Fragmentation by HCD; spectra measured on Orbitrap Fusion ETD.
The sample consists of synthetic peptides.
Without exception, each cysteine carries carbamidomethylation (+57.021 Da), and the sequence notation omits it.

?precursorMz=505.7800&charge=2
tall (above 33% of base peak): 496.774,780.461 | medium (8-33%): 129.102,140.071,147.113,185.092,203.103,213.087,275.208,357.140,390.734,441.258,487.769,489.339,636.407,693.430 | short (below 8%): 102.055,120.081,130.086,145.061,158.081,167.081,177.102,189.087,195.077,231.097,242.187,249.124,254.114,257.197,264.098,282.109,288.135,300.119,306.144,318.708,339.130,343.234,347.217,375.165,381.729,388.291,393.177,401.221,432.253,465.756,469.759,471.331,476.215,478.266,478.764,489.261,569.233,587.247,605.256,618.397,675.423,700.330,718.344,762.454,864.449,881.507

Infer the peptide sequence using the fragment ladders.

From precursor m/z 505.7800 and charge 2+, the neutral mass comes to 1009.545 Da.

We read the y series from the C-terminus, starting from water plus a proton (19.018):
y1 147.113: +128.095 = K
y2 275.208: +128.095 = K
y3 388.291: +113.083 = L/I
y4 489.339: +101.048 = T
y5 636.407: +147.068 = F
y6 693.430: +57.023 = G
y7 780.461: +87.031 = S
y8 881.507: +101.046 = T
From the last y ion up to MH+: 129.05 = E

b ions, from the N-terminus, starting at a proton (1.007):
b2 231.097: +230.090 = a gap consistent with E + T, or M + V
b? 864.449: +633.352 = a gap, left open
Gap from the last b ion to MH+ - H2O: 128.09 = K

Assigned peptide ETSGFTLKK, theoretical mass 1009.544 Da. Telling L from I takes more than these masses.

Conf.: 0.99
Annotated peaks: 102.055: a1, 120.081: immonium F, 129.102: y1-H2O, 130.086: y1-NH3, 145.061: internal-SG, 147.113: y1, 189.087: internal-TS, 203.103: a2, 213.087: b2-H2O, 231.097: b2, 242.187: internal-LK, 249.124: internal-FT, 257.197: y2-H2O, 275.208: y2, 288.135: internal-GFT-H2O, 300.119: b3-H2O, 306.144: internal-GFT, 318.708: y5 2+, 343.234: internal-TLK, 347.217: y6 2+, 357.140: b4-H2O, 381.729: y7-H2O 2+, 388.291: y3, 390.734: y7 2+, 393.177: internal-TSGF, 432.253: y8-H2O 2+, 441.258: y8 2+, 471.331: y4-H2O, 489.339: y4, 496.774: precursor-H2O 2+, 605.256: b6-H2O, 618.397: y5-H2O, 636.407: y5, 675.423: y6-H2O, 693.430: y6, 718.344: b7-H2O, 762.454: y7-H2O, 780.461: y7, 864.449: b8, 881.507: y8